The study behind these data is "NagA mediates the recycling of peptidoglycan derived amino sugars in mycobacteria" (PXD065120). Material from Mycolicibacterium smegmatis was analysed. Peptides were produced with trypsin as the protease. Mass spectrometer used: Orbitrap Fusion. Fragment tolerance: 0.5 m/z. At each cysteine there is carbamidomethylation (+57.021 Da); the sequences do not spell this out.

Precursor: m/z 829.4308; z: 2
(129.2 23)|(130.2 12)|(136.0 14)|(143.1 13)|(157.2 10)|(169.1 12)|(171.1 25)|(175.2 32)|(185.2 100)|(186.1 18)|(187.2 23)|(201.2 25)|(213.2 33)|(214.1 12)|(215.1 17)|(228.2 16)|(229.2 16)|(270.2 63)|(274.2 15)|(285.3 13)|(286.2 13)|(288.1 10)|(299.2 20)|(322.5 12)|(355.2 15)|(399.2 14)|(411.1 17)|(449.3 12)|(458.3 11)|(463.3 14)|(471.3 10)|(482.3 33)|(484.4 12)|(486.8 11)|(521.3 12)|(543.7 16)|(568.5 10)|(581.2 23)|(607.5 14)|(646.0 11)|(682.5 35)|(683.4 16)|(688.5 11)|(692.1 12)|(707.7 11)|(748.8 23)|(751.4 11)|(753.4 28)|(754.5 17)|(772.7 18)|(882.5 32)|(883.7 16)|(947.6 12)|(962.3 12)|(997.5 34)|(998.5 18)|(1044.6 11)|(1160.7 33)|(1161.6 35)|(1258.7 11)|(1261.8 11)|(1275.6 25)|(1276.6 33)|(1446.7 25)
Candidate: VIGLDYDEATVAHVR
Match confidence: 0.99
Formula: C73H116N20O24 | Theoretical neutral mass: 1656.8471 Da | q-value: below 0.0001 | Protein match: Probable S-adenosylmethionine-dependent methyltransferase MSMEG_2350/MSMEI_2290 (MSMEG_2350, A0QUV5) | Neutral mass: 1656.847 Da | Residues the ladder does not order: V1-I2, T10-V11, A12-H13
Interpreted peaks:
  136.0 imm. Y
  157.2 y(1)-H2O
  175.2 y(1)
  185.2 a(2)
  213.2 b(2)
  270.2 b(3)
  274.2 y(2)
  482.3 y(4)
  682.5 y(6)
  683.4 y(6) M+1
  753.4 y(7)
  754.5 y(7) M+1
  882.5 y(8)
  883.7 y(8) M+1
  997.5 y(9)
  998.5 y(9) M+1
  1160.7 y(10)
  1275.6 y(11)